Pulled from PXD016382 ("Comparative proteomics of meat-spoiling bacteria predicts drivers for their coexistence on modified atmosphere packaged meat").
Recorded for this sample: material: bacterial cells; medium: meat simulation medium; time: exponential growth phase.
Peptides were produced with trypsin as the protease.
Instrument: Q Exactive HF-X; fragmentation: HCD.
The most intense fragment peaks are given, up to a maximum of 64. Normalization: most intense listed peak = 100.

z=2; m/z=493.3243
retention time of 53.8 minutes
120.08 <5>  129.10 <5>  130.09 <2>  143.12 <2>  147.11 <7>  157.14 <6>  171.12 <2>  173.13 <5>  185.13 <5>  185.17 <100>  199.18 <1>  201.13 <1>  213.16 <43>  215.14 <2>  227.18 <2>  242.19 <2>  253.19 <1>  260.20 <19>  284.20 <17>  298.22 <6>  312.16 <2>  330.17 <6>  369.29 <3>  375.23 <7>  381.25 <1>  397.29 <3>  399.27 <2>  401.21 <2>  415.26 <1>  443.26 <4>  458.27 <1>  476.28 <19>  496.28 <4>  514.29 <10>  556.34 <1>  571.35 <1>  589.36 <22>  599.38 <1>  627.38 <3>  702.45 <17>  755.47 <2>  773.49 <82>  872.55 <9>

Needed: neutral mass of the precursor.
The expression (m/z − 1.00728) × 2 evaluates to 984.634 Da.

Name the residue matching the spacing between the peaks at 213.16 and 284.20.
A gap of 71.04 fits alanine (A), residue mass 71.04.

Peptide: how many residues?
9 amino acid residues.

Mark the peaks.
147.11 [y1], 260.20 [y2], 375.23 [y3], 476.28 [y4], 589.36 [y5], 702.45 [y6], 773.49 [y7], 872.55 [y8], 213.16 [b2], 284.20 [b3], 397.29 [b4], 129.10 [y1-H2O], 130.09 [y1-NH3], 242.19 [y2-H2O], 458.27 [y4-H2O], 571.35 [y5-H2O], 755.47 [y7-H2O], 185.17 [a2], 369.29 [a4], 143.12 [internal VA-CO], 157.14 [internal AL-CO], 171.12 [internal VA], 185.13 [internal AL], 199.18 [internal LI-CO], 215.14 [internal IT], 227.18 [internal LI], 298.22 [internal ALI], 312.16 [internal ITD-H2O], 330.17 [internal ITD], 399.27 [internal ALIT], 443.26 [internal LITD]

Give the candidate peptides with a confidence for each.
LVALITDLK
Conf.: secure, 99%

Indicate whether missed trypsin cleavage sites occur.
Count: 0.

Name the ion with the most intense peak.
Identity of m/z 185.17: a2 - the first 2 residues (LV), charge 1+, minus CO.